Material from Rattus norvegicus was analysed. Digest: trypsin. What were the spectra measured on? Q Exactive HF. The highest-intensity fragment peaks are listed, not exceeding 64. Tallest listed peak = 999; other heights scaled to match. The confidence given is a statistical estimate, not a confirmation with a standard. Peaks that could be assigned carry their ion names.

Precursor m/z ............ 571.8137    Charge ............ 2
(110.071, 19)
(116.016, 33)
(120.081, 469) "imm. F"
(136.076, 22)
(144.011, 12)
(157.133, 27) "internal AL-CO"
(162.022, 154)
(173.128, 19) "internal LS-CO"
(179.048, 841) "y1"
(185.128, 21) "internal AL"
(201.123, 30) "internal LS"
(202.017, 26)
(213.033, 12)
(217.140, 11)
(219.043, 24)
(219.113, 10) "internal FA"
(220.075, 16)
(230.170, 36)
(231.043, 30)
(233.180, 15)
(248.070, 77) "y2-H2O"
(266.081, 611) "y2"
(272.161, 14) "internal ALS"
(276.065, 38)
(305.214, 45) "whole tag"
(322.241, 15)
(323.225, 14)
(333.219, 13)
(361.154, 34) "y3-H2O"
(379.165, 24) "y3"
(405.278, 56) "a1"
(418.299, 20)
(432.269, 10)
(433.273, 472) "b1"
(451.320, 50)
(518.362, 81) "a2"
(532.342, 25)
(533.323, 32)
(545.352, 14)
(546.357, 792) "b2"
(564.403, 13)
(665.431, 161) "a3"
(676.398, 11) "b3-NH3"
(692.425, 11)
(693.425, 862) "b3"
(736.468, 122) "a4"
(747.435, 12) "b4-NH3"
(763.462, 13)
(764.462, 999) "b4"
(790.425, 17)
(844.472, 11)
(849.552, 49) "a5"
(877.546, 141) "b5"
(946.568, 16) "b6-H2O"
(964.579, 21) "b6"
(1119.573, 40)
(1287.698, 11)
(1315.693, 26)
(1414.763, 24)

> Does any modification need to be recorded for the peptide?
Yes, this peptide carries a TMTpro tag on the N-terminus and carbamidomethylation on C7.

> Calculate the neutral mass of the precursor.
1141.613 Da, the result of (m/z minus 1.00728) times 2.

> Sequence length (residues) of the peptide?
Number of residues: 7.

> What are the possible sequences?
[+304.2071]-QLFALSC[+57.0215]
Estimated confidence: firm, 99%
Not ruled out: n/a

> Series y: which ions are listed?
y1, y2 and y3.

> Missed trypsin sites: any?
None present.